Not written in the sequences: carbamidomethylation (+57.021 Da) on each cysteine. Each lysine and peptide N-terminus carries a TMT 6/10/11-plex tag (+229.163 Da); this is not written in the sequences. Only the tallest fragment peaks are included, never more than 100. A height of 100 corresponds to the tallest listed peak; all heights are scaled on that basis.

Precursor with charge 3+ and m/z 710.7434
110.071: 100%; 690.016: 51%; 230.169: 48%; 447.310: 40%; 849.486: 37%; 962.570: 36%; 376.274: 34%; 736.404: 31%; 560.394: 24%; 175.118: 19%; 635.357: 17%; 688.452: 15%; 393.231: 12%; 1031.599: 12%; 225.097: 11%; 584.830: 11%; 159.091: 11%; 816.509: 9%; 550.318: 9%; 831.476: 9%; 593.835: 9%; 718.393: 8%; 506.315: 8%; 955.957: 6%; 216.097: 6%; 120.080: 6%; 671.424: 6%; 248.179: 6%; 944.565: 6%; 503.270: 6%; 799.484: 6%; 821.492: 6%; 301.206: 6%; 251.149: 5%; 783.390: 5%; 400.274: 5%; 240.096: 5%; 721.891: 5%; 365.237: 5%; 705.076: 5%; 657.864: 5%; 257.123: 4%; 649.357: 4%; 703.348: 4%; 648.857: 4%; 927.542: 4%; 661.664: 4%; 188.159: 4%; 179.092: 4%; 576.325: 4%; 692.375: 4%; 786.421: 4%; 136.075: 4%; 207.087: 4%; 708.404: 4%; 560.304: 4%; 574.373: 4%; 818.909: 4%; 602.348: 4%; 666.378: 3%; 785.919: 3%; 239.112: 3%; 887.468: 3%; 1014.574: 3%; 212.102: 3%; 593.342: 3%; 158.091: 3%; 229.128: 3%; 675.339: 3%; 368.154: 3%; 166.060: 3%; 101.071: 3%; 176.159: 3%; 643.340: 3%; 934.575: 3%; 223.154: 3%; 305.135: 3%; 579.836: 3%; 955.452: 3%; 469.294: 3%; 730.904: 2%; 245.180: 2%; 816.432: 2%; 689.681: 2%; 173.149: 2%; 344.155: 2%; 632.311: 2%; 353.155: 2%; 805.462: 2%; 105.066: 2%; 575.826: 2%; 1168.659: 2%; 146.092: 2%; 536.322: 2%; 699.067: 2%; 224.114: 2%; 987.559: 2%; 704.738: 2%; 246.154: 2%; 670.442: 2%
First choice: YLETLLHSQQQLAK
Posterior probability: 0.99
Alternative assignments: none
Formula: C91[13C]8H162N22[15N]2O27; Monoisotopic mass: 2129.2250 Da; Error: -7.8 ppm; Intensity explained: 71%; Backbone bonds with an ion: 13 of 13; Protein: Sorting nexin-1 (Snx1, Q9WV80); Organism: Mus musculus; Precursor neutral mass: 2129.208 Da
Labelled peaks:
ion	m/z
y1+	376.274
y2+	447.310
y3+	560.394
y4+	688.452
y5+	816.509
y6+	944.565
y7+	1031.599
y8+	1168.659
y8++	584.830
b1+	393.231
b2+	506.315
b3+	635.357
b4+	736.404
b5+	849.486
b6+	962.570
b7++	550.318
b8++	593.835
b9++	657.864
b10++	721.891
b11++	785.919
y4-H2O+	670.442
y4-NH3+	671.424
y5-NH3+	799.484
y6-NH3+	927.542
y7-NH3+	1014.574
y8-H2O++	575.826
b4-H2O+	718.393
b5-H2O+	831.476
b9-H2O++	648.857
a1+	365.237
a4+	708.404
a5+	821.492
a6+	934.575
p-H2O+++	704.738
p-NH3+++	705.076
internal HS-H2O	207.087
internal SQ	216.097
internal LH-CO	223.154
internal HS	225.097
internal QQ-CO	229.128
internal LH	251.149
internal QQ	257.123
internal SQQ	344.155
internal HSQ	353.155
Imm-Q	101.071
Imm-H	110.071
Imm-Y	136.075
tag ion	230.169
b9-H2O++ iso1	649.357
b11++ iso1	786.421

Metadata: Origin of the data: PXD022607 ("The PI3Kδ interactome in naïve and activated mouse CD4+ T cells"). Sample organism: Mus musculus. Sample conditions: material: CD4+ T cell blasts; extract: streptavidin affinity purification; mixed: p110δ-AviTag vs control pull-down, unstimulated vs TCR-stimulated. Digested with trypsin. Acquisition details: instrument Q Exactive Plus, fragmentation HCD.